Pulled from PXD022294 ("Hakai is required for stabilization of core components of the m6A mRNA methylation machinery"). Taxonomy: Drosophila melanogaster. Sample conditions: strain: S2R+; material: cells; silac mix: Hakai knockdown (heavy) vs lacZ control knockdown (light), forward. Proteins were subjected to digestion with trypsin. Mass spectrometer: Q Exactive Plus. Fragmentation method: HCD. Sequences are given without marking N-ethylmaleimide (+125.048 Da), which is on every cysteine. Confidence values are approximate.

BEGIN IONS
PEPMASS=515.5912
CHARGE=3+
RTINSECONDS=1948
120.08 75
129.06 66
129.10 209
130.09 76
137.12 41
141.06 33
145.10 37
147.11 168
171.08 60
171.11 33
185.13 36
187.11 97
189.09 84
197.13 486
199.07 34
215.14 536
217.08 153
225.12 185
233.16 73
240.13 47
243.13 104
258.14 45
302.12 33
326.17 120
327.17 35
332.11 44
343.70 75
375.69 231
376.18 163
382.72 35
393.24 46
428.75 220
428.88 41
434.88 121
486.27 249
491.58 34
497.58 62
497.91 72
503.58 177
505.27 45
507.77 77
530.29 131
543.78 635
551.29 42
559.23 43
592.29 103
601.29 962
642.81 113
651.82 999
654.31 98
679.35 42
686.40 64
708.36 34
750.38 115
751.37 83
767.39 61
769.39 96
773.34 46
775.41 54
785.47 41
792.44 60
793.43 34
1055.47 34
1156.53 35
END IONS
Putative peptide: ELTDDDAVRPASQK
How sure: almost certain
Elemental formula: C63H105N19O26
Monoisotopic mass: 1543.7478 Da
Precursor error: +2.6 ppm
Bonds covered: 11 of 13
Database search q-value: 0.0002
Source protein: GH07340p (Dmel\CG7556, Q9VWL4)
Measured neutral mass: 1543.752 Da
Marked peaks:
- y1-H2O, 129.10
- y1-NH3, 130.09
- y1, 147.11
- int. AV, 171.11
- int. TD-CO, 189.09
- int. TD-H2O, 199.07
- a2, 215.14
- int. TD, 217.08
- b2-H2O, 225.12
- b2, 243.13
- y2-NH3, 258.14
- b3-H2O, 326.17
- int. TDD, 332.11
- y6^2, 343.70
- y7^2, 393.24
- y8^2, 428.75
- y12^3, 434.88
- y9^2, 486.27
- y5, 530.29
- y10^2, 543.78
- b11^2, 592.29
- y11^2, 601.29
- y12-H2O^2, 642.81
- y12^2, 651.82
- y6, 686.40
- y13^2, 708.36
- y7, 785.47